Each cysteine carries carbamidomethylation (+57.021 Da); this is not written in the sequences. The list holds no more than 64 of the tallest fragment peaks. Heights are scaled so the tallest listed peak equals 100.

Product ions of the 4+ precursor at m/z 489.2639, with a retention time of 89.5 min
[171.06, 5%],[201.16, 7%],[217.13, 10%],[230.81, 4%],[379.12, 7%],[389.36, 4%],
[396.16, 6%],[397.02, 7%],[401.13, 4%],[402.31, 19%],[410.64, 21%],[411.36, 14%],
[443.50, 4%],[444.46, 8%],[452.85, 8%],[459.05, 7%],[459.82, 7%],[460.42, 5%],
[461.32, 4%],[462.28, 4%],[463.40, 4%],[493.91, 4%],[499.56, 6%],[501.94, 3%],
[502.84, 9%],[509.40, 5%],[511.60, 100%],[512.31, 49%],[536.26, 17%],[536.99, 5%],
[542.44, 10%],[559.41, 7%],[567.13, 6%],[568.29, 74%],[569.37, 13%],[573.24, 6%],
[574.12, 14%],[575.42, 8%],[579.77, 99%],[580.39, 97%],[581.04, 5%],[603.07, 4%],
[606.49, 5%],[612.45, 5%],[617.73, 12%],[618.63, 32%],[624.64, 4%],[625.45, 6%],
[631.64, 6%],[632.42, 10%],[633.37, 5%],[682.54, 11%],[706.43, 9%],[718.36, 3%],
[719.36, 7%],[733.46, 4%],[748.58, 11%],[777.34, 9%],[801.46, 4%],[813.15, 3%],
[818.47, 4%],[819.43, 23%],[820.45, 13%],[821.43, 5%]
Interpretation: TDLEK[+4.0251]DIISDTSGDFR[+6.0201]K[+4.0251]
Confidence: secure
Molecular formula: C76[13C]6H126[2H]8N22O32; Error: +1.4 ppm; Bonds covered: 12 of 16; Measured neutral mass: 1953.026 Da; Residues the ladder does not order: T1-D2, S9-D10, F15-K17
Marked peaks:
  460.42 y3
  575.42 y4
  632.42 y5
  719.36 y6
  820.45 y7
  511.60 y9++
  682.54 y12++
  748.58 y13++
  542.44 y14+++
  580.39 y15+++
  217.13 b2
  706.43 b6
  819.43 b7
  502.84 y9-H2O++
  801.46 b7-H2O
  568.29 y10++ or b10++
  618.63 b11++ or y16+++
  633.37 y5 isotope

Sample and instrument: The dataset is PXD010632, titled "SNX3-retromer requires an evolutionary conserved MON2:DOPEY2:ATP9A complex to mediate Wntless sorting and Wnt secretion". Sampled organism(s): Homo sapiens. The study identifies interaction partners of the retromer-associated sorting nexin SNX3 in human cells to understand how SNX3-retromer sorts the Wnt chaperone Wntless. GFP, GFP-SNX3 and GFP-SNX12 expressing RPE-1 cells were SILAC-labelled, immunoisolated with GFP traps, pooled and analysed together in one multiplexed LC-MS/MS dataset. Experimental condition: strain: RPE-1; material: cell lysate; extract: GFP nanotrap immunoprecipitation; silac channels: GFP (light), GFP-SNX3 (medium), GFP-SNX12 (heavy). Digestion was done with trypsin. Spectra from LTQ Orbitrap Velos, fragmentation method CID. The fragment scans are low resolution (about ±0.5 m/z).